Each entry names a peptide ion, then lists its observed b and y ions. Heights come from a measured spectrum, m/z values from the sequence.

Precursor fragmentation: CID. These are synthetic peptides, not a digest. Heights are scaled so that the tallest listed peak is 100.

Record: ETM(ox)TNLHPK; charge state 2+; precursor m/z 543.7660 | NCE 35
231.098	4	b2
244.166	100	y2
355.203	1	y6(2+)
378.133	4	b3
381.224	36	y3
422.187	5	b7(2+)
428.721	37	y7(2+)
470.713	4	b8(2+)
479.181	32	b4
479.245	32	y8(2+)
494.309	31	y4
593.224	5	b5
608.352	13	y5
706.308	13	b6
709.399	25	y6
843.367	81	b7
856.435	25	y7
940.419	3	b8

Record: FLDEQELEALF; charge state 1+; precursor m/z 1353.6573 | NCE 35
376.187	1	b3
479.250	1	y4
505.229	1	b4
592.334	1	y5
633.288	3	b5
721.377	1	y6
762.330	3	b6
849.435	1	y7
875.415	7	b7
978.478	1	y8
1004.457	18	b8
1075.494	66	b9
1093.505	1	y9
1188.578	100	b10
1206.589	1	y10

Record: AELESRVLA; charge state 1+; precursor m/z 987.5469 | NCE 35
302.207	1	y3
314.171	1	b3
443.214	2	b4
458.309	3	y4
530.246	1	b5
545.341	79	y5
674.383	2	y6
686.347	33	b6
785.415	12	b7
787.467	100	y7
898.499	28	b8
916.510	28	y8

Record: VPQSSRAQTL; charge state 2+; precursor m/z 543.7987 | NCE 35
197.128	1	b2
233.150	3	y2
325.187	1	b3
328.180	1	b6(2+)
338.193	1	y6(2+)
361.208	1	y3
363.698	1	b7(2+)
381.709	1	y7(2+)
412.219	2	b4
427.728	6	b8(2+)
432.245	1	y4
445.738	7	y8(2+)
478.251	13	b9(2+)
494.265	100	y9(2+)
499.251	1	b5
588.346	2	y5
655.352	2	b6
675.378	5	y6
726.389	1	b7
762.410	12	y7
854.448	5	b8
890.469	10	y8
955.496	1	b9
987.522	1	y9

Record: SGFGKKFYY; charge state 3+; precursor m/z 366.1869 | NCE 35
145.061	14	b2
182.081	27	y1
239.126	2	b5(2+)
292.129	4	b3
303.174	1	b6(2+)
345.145	8	y2
349.151	6	b4
374.705	1	y5(2+)
376.708	1	b7(2+)
403.216	21	y6(2+)
458.240	23	b8(2+)
476.750	100	y7(2+)
477.246	77	b5
492.213	3	y3
505.261	99	y8(2+)
605.341	1	b6
620.308	1	y4
748.403	1	y5
752.409	1	b7
805.424	1	y6

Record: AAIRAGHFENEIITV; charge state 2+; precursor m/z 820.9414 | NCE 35
256.166	1	b3
332.218	1	y3
339.196	1	b7(2+)
412.267	4	b4
412.730	4	b8(2+)
445.302	1	y4
477.251	2	b9(2+)
483.304	1	b5
534.273	5	b10(2+)
540.325	3	b6
551.282	1	y9(2+)
574.345	1	y5
598.794	52	b11(2+)
615.312	1	y11(2+)
655.336	100	b12(2+)
677.384	14	b7
688.388	2	y6
693.362	1	y12(2+)
711.878	93	b13(2+)
749.904	2	y13(2+)
762.402	74	b14(2+)
785.423	2	y14(2+)
824.453	3	b8
953.495	9	b9
964.499	1	y8
1067.538	4	b10
1101.557	1	y9
1158.579	1	y10
1196.581	8	b11
1229.616	1	y11
1309.665	12	b12
1385.717	1	y12
1422.749	3	b13
1498.801	1	y13
1523.797	1	b14

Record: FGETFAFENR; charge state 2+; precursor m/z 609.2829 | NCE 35
175.119	1	y1
205.097	8	b2
289.162	16	y2
334.140	15	b3
392.193	1	y6(2+)
418.204	33	y3
435.187	19	b4
442.717	1	y7(2+)
507.238	3	y8(2+)
565.273	72	y4
582.256	22	b5
636.310	100	y5
653.293	19	b6
783.378	67	y6
800.361	10	b7
884.426	47	y7
929.404	7	b8
1013.469	8	y8
1043.447	2	b9
1070.490	7	y9

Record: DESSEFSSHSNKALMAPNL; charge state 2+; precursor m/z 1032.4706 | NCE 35
332.109	1	b3
343.198	35	y3
414.235	19	y4
419.141	1	b4
486.271	1	y9(2+)
545.275	6	y5
547.207	1	b10(2+)
548.183	2	b5
598.316	1	y11(2+)
604.229	1	b11(2+)
658.359	4	y6
668.276	1	b12(2+)
685.348	1	y13(2+)
695.252	4	b6
703.795	4	b13(2+)
729.396	3	y7
758.882	4	y14(2+)
760.337	4	b14(2+)
782.284	4	b7
823.404	2	y15(2+)
825.857	7	b15(2+)
857.491	5	y8
861.375	26	b16(2+)
869.316	2	b8
910.436	13	y17(2+)
966.923	29	b18(2+)
971.534	7	y9
974.957	28	y18(2+)
1006.375	17	b9
1058.566	10	y10
1093.407	5	b10
1195.625	9	y11
1207.450	9	b11
1282.657	6	y12
1335.545	10	b12
1369.689	6	y13
1406.582	5	b13
1516.758	4	y14
1519.666	29	b14
1645.800	1	y15
1650.706	45	b15
1721.744	100	b16
1818.796	1	b17

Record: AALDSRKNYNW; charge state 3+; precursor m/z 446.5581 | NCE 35
143.081	6	b2
205.097	3	y1
256.166	2	b3
307.666	1	b6(2+)
319.140	1	y2
371.193	5	b4
428.735	1	b8(2+)
440.725	1	y6(2+)
458.225	1	b5
482.203	1	y3
484.241	24	y7(2+)
510.267	1	b9(2+)
541.754	13	y8(2+)
567.289	13	b10(2+)
596.246	1	y4
598.296	100	y9(2+)
633.815	11	y10(2+)
724.341	1	y5
742.421	1	b7
880.442	1	y6
1082.501	1	y8

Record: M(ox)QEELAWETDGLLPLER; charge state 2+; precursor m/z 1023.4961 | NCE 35
304.162	1	y2
405.144	2	b3
417.246	1	y3
507.285	1	y9(2+)
514.298	100	y4
534.186	5	b4
627.382	45	y5
647.271	6	b5
700.364	4	y12(2+)
718.308	12	b6
740.466	5	y6
797.488	22	y7
821.428	1	y14(2+)
904.387	18	b7
912.515	13	y8
949.978	1	y16(2+)
1013.563	22	y9
1033.430	4	b8
1134.477	5	b9
1142.605	45	y10
1249.504	11	b10
1306.526	3	b11
1328.684	48	y11
1399.722	26	y12
1419.610	30	b12
1512.806	8	y13
1532.694	69	b13
1629.746	1	b14
1641.848	4	y14
1742.831	2	b15
1770.891	3	y15
1871.873	3	b16
1898.949	1	y16